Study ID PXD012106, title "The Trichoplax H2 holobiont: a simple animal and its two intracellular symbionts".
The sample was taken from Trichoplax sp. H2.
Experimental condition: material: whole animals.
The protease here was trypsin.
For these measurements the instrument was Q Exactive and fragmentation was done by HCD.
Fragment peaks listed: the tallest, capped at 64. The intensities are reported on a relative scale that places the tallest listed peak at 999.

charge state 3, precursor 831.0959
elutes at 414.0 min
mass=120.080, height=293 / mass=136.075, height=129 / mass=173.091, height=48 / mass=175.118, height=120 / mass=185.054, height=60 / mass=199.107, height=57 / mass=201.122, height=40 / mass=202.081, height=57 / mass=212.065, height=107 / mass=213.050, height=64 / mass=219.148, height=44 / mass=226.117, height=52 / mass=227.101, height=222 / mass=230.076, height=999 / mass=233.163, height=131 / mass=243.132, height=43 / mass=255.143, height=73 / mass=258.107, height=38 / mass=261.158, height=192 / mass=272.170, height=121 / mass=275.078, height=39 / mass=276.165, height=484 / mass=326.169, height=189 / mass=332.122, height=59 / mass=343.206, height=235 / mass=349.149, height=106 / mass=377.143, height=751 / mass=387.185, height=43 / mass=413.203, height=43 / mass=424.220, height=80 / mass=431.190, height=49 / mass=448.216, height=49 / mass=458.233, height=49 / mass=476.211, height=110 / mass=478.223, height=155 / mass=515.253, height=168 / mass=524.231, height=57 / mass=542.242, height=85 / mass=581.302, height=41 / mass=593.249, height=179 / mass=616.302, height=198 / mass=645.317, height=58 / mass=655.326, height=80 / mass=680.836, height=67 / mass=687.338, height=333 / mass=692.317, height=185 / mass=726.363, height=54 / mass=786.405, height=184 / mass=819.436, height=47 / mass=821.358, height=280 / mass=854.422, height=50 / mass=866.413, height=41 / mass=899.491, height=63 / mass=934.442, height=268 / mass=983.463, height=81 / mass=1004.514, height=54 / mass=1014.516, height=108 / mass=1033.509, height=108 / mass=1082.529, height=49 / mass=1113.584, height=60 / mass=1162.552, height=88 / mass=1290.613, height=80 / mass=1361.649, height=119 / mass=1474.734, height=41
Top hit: FLYPQGINAMATAVDLVATGDAPR
Assignment confidence: secure
Modified residues: none | Elemental formula: C111H175N29O34S | Theoretical neutral mass: 2490.2577 Da | Mass error: +3.3 ppm | Explained intensity: 34% | Backbone bonds with an ion: 15 of 23 | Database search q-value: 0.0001 | Protein match: 10-formyltetrahydrofolate dehydrogenase (TRIADDRAFT_37496, B3RUH8) | Location: 187-210 | Observed mass: 2490.266 Da
Peak assignments: imm(F) (120.080), imm(Y) (136.075), y1 (175.118), a2 (233.163), y2-NH3 (255.143), b2 (261.158), y2 (272.170), y3 (343.206), internal TAVD (387.185), b3 (424.220), y4 (458.233), y5 (515.253), internal PQGINA (581.302), y6 (616.302), y7 (687.338), y8 (786.405), b7 (819.436), y9 (899.491), b9 (1004.514), y10 (1014.516), y11 (1113.584), b12-NH3 (1290.613), b13-NH3 (1361.649)
Likely co-fragmented peptide: DNFVPEVSELAQEVIEVDSDTR [z=3] - b2 (230.076), y2 (276.165), b3 (377.143), b4 (476.211), y4 (478.223), y5 (593.249), y6 (692.317), y7 (821.358), y8 (934.442), y9 (1033.509), y10 (1162.552), y13 (1474.734)